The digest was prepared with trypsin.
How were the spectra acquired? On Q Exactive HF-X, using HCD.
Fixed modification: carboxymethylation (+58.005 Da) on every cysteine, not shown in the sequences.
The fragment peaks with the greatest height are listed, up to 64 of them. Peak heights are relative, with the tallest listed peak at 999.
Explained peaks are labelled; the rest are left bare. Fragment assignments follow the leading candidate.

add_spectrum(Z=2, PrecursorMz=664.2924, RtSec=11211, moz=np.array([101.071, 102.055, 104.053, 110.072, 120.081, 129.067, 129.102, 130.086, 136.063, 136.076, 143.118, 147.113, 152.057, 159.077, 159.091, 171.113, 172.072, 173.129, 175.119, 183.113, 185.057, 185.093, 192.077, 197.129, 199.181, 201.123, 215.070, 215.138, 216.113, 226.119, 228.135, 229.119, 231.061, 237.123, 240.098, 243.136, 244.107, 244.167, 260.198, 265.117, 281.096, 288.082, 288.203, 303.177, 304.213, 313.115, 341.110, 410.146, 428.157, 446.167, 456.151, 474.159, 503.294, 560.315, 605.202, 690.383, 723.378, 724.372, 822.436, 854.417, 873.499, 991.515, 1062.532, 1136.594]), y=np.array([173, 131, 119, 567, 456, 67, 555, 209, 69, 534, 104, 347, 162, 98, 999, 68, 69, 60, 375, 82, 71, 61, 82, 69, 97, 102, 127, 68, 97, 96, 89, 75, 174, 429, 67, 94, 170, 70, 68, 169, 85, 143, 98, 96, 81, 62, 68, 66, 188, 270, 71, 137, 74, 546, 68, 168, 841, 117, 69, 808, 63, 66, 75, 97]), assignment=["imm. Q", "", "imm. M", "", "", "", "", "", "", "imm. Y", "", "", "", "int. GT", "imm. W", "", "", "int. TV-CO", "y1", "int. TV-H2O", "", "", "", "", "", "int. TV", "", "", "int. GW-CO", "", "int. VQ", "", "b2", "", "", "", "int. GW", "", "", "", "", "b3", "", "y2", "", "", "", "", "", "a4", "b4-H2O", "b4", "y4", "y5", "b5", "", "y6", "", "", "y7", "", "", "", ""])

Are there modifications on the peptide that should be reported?
None.

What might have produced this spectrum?
DDGWMYGTVQR, 0.99

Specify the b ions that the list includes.
b2, b3, b4 and b5.

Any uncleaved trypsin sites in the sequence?
No missed cleavages.

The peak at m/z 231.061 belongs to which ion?
Ion: b2. m/z: 231.061. Corresponds to the first 2 residues (DD), charge 1+.

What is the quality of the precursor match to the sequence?
m/z calculated: 664.2904. Resulting error: +3.0 ppm.